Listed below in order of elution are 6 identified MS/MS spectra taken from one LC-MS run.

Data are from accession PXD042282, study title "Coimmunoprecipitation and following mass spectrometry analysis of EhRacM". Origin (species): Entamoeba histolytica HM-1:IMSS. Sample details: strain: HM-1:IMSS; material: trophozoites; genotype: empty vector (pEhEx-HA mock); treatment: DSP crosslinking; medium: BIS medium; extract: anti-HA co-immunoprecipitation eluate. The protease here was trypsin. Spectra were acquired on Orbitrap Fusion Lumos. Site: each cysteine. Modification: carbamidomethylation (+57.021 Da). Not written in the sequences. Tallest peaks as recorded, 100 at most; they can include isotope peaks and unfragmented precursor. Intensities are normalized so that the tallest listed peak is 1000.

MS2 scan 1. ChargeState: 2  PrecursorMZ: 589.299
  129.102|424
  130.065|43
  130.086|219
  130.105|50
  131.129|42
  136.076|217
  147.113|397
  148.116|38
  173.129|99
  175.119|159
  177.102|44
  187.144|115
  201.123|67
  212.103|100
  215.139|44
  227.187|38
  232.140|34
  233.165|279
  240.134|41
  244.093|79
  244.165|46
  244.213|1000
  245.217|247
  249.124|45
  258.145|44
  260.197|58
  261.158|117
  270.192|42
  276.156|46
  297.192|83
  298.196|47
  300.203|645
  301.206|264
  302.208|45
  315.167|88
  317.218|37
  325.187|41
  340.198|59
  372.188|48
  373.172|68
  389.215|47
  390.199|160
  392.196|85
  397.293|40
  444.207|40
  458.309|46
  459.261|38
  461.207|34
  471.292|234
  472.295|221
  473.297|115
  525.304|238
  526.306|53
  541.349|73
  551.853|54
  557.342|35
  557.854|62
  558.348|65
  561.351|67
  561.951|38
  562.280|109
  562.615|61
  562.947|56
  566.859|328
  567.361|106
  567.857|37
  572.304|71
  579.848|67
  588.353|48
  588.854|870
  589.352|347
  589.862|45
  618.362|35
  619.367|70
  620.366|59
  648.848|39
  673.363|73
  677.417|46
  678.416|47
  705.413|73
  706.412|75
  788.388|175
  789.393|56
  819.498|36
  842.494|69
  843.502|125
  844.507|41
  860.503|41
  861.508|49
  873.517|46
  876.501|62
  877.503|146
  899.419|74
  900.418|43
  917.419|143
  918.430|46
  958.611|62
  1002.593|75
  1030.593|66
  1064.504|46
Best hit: LFEN(+0.98)GNLQNK [probable, 85%]; else LFENGNLQN(+0.98)K [unlikely, 15%]
Localization is not certain.
Explained intensity: 21%; Cleavages seen: 7 of 9; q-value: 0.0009; Precursor neutral mass: 1176.583 Da
Interpreted peaks for the leading candidate: y1 = 147.113 | y3 = 389.215 | y6 = 673.363 | y7 = 788.388 | y9 = 1064.504 | b2 = 261.158 | b3 = 390.199 | b8 = 917.419 | y1-H2O = 129.102 | y1-NH3 = 130.086 | b3-H2O = 372.188 | b8-H2O = 899.419 | a2 = 233.165 | y1-H2O iso1 = 130.105 | y1 iso1 = 148.116 | y7 iso1 = 789.393 | b8-H2O iso1 = 900.418 | b8 iso1 = 918.430

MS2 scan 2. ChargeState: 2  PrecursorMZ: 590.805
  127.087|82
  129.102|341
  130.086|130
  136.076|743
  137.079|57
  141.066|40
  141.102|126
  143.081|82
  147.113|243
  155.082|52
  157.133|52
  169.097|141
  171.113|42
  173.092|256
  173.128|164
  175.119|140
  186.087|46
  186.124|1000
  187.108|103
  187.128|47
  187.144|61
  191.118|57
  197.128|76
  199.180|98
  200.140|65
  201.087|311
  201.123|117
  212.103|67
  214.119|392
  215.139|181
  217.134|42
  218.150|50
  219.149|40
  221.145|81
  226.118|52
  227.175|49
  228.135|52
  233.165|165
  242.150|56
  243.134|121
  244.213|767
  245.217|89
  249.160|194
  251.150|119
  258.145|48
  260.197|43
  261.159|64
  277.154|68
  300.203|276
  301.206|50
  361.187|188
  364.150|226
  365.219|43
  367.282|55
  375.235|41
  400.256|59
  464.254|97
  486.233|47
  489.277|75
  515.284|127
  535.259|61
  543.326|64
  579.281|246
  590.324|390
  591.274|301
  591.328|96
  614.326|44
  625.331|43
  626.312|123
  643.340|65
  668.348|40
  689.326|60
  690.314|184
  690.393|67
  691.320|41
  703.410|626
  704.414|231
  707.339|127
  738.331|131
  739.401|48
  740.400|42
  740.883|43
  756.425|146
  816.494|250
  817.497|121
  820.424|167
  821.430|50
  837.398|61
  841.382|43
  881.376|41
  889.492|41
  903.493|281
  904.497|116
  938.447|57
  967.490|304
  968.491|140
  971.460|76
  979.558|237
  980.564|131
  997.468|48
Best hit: NVFLQN(+0.98)GM(+15.99)LK [confident, 99%]
Explained intensity: 32%; Cleavages seen: 7 of 9; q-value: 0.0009; Precursor neutral mass: 1179.595 Da
Interpreted peaks: y1 = 147.113 | y2 = 260.197 | y4 = 464.254 | y5 = 579.281 | y6 = 707.339 | y7 = 820.424 | y8 = 967.490 | b2 = 214.119 | b3 = 361.187 | y1-H2O = 129.102 | y1-NH3 = 130.086 | y4-CH4SO = 400.256 | y5-CH4SO = 515.284 | y6-CH4SO = 643.340 | y6-NH3 = 690.314 | y7-CH4SO = 756.425 | y8-CH4SO = 903.493 | a2 = 186.124 | a2 iso1 = 187.128 | y6-NH3 iso1 = 691.320 | y7 iso1 = 821.430 | y8-CH4SO iso1 = 904.497 | y8 iso1 = 968.491

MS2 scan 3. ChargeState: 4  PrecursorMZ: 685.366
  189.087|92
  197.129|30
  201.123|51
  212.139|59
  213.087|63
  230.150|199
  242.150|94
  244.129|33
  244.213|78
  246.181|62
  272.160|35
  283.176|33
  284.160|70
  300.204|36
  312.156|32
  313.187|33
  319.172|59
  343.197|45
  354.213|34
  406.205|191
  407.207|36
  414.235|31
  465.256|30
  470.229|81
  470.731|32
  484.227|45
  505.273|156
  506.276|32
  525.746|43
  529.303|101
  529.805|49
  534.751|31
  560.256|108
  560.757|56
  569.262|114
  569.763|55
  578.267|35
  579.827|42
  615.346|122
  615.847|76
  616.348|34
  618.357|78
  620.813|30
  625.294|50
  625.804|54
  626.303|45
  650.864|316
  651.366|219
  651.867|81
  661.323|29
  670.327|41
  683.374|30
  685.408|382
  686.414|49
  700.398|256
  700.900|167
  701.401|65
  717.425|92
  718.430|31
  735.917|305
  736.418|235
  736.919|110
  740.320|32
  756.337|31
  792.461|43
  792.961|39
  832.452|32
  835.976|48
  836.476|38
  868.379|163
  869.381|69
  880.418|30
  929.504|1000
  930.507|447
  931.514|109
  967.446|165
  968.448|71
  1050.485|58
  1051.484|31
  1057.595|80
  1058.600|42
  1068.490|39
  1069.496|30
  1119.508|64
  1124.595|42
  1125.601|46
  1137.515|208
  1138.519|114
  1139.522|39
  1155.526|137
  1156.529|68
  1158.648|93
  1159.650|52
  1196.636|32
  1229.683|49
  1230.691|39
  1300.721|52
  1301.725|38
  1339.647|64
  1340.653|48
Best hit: STLEGHN(+0.98)GAVTSIAVAATKPDVLVSGSR [confident, 98%]
Explained intensity: 86%; Cleavages seen: 20 of 27; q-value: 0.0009; Precursor neutral mass: 2737.435 Da
Interpreted peaks: y3 = 319.172 | y4 = 406.205 | y5 = 505.273 | y6 = 618.357 | y7 = 717.425 | y8 = 832.452 | y9 = 929.504 | y9^2 = 465.256 | y10 = 1057.595 | y10^2 = 529.303 | y11 = 1158.648 | y11^2 = 579.827 | y12 = 1229.683 | y12^2 = 615.346 | y13 = 1300.721 | y13^2 = 650.864 | y14^2 = 700.398 | y15^2 = 735.917 | y16^2 = 792.461 | y17^2 = 835.976 | b2 = 189.087 | b6 = 625.294 | b7 = 740.320 | b9 = 868.379 | b10 = 967.446 | b10^2 = 484.227 | b11 = 1068.490 | b11^2 = 534.751 | b12 = 1155.526 | b12^2 = 578.267 | b14 = 1339.647 | b14^2 = 670.327 | b3-H2O = 284.160 | b5-H2O = 470.229 | b11-H2O = 1050.485 | b11-H2O^2 = 525.746 | b12-H2O = 1137.515 | b12-H2O^2 = 569.262 | b13-H2O^2 = 625.804 | b14-H2O^2 = 661.323 | VT internal = 201.123 | TK-H2O internal = 212.139 | PD internal = 213.087 | TK internal = 230.150 | AVA internal = 242.150 | AAT internal = 244.129 | AVT internal = 272.160 | PDV internal = 312.156 | AVAA internal = 313.187 | VAAT internal = 343.197 | y4 iso1 = 407.207 | y5 iso1 = 506.276 | y10^2 iso1 = 529.805 | b12-H2O^2 iso1 = 569.763 | y12^2 iso1 = 615.847 | y12^2 iso2 = 616.348 | b13-H2O^2 iso1 = 626.303 | y13^2 iso1 = 651.366 | y13^2 iso2 = 651.867 | y14^2 iso1 = 700.900 | y14^2 iso2 = 701.401 | y7 iso1 = 718.430 | y15^2 iso1 = 736.418 | y15^2 iso2 = 736.919 | y16^2 iso1 = 792.961 | y17^2 iso1 = 836.476 | b9 iso1 = 869.381 | y9 iso1 = 930.507 | y9 iso2 = 931.514 | b10 iso1 = 968.448 | b11-H2O iso1 = 1051.484 | y10 iso1 = 1058.600 | b11 iso1 = 1069.496 | b12-H2O iso1 = 1138.519 | b12-H2O iso2 = 1139.522 | b12 iso1 = 1156.529 | y11 iso1 = 1159.650 | y12 iso1 = 1230.691 | y13 iso1 = 1301.725 | b14 iso1 = 1340.653

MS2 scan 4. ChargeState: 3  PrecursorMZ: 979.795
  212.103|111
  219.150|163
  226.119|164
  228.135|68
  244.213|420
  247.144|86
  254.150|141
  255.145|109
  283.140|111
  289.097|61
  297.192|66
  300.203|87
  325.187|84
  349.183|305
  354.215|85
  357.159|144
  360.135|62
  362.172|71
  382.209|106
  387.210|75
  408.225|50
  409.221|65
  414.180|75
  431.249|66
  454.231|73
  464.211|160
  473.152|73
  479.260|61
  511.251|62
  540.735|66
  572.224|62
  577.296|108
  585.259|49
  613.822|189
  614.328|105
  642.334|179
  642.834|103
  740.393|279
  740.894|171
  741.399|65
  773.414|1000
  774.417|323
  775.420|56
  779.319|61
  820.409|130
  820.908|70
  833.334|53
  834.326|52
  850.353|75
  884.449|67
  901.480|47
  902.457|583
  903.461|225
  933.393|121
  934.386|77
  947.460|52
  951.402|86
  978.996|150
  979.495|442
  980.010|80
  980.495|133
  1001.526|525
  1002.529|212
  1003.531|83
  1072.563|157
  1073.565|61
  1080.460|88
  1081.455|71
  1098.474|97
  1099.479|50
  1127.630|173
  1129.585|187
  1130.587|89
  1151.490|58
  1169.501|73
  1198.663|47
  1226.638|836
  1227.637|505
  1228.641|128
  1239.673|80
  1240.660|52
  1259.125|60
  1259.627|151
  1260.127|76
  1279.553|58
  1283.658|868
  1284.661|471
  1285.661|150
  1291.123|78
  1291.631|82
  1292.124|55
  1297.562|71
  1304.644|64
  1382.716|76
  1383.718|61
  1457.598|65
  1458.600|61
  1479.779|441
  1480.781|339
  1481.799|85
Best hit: FVDSNTDATFAQCPVGPGAVEPVIDSSR at M+1 [confident, 99%]
Explained intensity: 78%; Cleavages seen: 20 of 27; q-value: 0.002; Precursor neutral mass: 2936.363 Da (M+1 peak)
Interpreted peaks: y3 = 349.183 | y4 = 464.211 | y5 = 577.296 | y7 = 773.414 | y7^2 = 387.210 | y8 = 902.457 | y9 = 1001.526 | y10 = 1072.563 | y11 = 1129.585 | y12 = 1226.638 | y12^2 = 613.822 | y13 = 1283.658 | y13^2 = 642.334 | y14 = 1382.716 | y15 = 1479.779 | y15^2 = 740.393 | y16^2 = 820.409 | b2 = 247.144 | b3 = 362.172 | b7 = 779.319 | b8 = 850.353 | b9 = 951.402 | b10 = 1098.474 | b11 = 1169.501 | b12 = 1297.562 | b13 = 1457.598 | b8-NH3 = 833.334 | b9-H2O = 933.393 | b10-H2O = 1080.460 | b11-H2O = 1151.490 | b12-H2O = 1279.553 | a2 = 219.150 | GPG internal = 212.103 | PGA internal = 226.119 | GAV internal = 228.135 | PVG internal = 254.150 | GPGA internal = 283.140 | QC internal = 289.097 | PGAV internal = 325.187 | CPV internal = 357.159 | AQC internal = 360.135 | PVGPG internal = 408.225 | CPVG internal = 414.180 | PGAVE internal = 454.231 | PVGPGA internal = 479.260 | y12^2 iso1 = 614.328 | y13^2 iso1 = 642.834 | y15^2 iso1 = 740.894 | y15^2 iso2 = 741.399 | y7 iso1 = 774.417 | y7 iso2 = 775.420 | y16^2 iso1 = 820.908 | y8 iso1 = 903.461 | y9 iso1 = 1002.529 | y9 iso2 = 1003.531 | y10 iso1 = 1073.565 | b10-H2O iso1 = 1081.455 | b10 iso1 = 1099.479 | y11 iso1 = 1130.587 | y12 iso1 = 1227.637 | y12 iso2 = 1228.641 | y13 iso1 = 1284.661 | y13 iso2 = 1285.661 | y14 iso1 = 1383.718 | b13 iso1 = 1458.600 | y15 iso1 = 1480.781

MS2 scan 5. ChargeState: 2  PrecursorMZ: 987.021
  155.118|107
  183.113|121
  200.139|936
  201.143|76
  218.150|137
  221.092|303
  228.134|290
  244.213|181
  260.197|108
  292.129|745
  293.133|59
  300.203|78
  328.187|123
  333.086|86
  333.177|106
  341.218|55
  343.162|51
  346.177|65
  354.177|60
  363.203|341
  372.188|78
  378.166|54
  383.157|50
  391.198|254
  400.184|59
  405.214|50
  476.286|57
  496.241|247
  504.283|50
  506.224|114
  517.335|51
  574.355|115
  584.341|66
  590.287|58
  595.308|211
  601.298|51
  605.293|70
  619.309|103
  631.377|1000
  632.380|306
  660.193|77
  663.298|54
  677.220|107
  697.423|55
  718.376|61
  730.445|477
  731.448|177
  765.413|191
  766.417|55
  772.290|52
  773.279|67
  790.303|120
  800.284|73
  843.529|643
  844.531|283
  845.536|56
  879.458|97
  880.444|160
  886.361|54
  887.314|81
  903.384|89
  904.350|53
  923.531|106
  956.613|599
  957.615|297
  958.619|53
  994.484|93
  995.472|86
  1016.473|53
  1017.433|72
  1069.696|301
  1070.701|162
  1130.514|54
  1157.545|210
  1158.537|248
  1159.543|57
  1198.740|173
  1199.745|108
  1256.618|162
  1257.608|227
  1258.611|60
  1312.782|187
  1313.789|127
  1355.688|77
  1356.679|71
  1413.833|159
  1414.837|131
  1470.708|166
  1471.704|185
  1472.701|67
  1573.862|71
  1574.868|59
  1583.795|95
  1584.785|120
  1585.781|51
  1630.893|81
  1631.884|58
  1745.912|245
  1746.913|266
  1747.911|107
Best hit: NIN(+0.98)GCTNEIILVGGGSLIK [confident, 99%]
Explained intensity: 53%; Cleavages seen: 14 of 18; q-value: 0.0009; Precursor neutral mass: 1972.027 Da
Interpreted peaks: y2 = 260.197 | y5 = 517.335 | y6 = 574.355 | y7 = 631.377 | y8 = 730.445 | y9 = 843.529 | y10 = 956.613 | y11 = 1069.696 | y12 = 1198.740 | y13 = 1312.782 | y14 = 1413.833 | y15 = 1573.862 | y16 = 1630.893 | y17 = 1745.912 | b2 = 228.134 | b3 = 343.162 | b4 = 400.184 | b8 = 904.350 | b9 = 1017.433 | b10 = 1130.514 | b4-NH3 = 383.157 | b8-NH3 = 887.314 | a2 = 200.139 | a4 = 372.188 | N(+0.98)GC internal = 333.086 | a2 iso1 = 201.143 | y7 iso1 = 632.380 | y8 iso1 = 731.448 | y9 iso1 = 844.531 | y9 iso2 = 845.536 | y10 iso1 = 957.615 | y10 iso2 = 958.619 | y11 iso1 = 1070.701 | y12 iso1 = 1199.745 | y13 iso1 = 1313.789 | y14 iso1 = 1414.837 | y15 iso1 = 1574.868 | y16 iso1 = 1631.884 | y17 iso1 = 1746.913 | y17 iso2 = 1747.911

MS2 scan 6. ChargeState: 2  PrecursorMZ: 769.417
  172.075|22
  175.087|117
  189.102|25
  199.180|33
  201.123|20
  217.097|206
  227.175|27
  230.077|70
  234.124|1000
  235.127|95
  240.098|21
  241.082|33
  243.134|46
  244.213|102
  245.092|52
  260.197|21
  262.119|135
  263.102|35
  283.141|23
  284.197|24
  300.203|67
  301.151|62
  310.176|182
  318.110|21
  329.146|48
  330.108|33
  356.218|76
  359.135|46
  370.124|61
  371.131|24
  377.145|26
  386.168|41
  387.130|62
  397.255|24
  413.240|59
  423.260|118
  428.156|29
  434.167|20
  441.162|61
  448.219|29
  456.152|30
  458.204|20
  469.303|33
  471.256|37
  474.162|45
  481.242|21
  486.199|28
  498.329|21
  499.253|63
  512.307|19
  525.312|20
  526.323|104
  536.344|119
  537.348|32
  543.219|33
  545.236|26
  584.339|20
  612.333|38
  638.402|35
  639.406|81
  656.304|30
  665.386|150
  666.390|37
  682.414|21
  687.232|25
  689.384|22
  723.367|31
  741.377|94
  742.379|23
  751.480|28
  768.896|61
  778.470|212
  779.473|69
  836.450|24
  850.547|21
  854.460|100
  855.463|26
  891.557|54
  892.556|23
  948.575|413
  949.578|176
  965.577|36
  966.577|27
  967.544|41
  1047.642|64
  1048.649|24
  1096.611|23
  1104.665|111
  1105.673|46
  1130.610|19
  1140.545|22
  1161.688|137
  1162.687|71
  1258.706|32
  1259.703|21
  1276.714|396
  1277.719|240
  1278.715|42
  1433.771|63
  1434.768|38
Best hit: NFN(+0.98)GGVGIIELLYK [confident, 99%]
Explained intensity: 65%; Cleavages seen: 11 of 13; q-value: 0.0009; Precursor neutral mass: 1536.819 Da
Interpreted peaks: y2 = 310.176 | y3 = 423.260 | y4 = 536.344 | y5 = 665.386 | y6 = 778.470 | y7 = 891.557 | y8 = 948.575 | y9 = 1047.642 | y10 = 1104.665 | y11 = 1161.688 | y12 = 1276.714 | b2 = 262.119 | b3 = 377.145 | b4 = 434.167 | y12-H2O = 1258.706 | b2-NH3 = 245.092 | b3-H2O = 359.135 | b5-NH3 = 474.162 | a2 = 234.124 | II-CO internal = 199.180 | II internal = 227.175 | N(+0.98)GG internal = 230.077 | IE internal = 243.134 | FN(+0.98) internal = 263.102 | GII internal = 284.197 | N(+0.98)GGV internal = 329.146 | IIE internal = 356.218 | GIIE internal = 413.240 | IIEL internal = 469.303 | a2 iso1 = 235.127 | y4 iso1 = 537.348 | y5 iso1 = 666.390 | y6 iso1 = 779.473 | y7 iso1 = 892.556 | y8 iso1 = 949.578 | y9 iso1 = 1048.649 | y10 iso1 = 1105.673 | y11 iso1 = 1162.687 | y12-H2O iso1 = 1259.703 | y12 iso1 = 1277.719 | y12 iso2 = 1278.715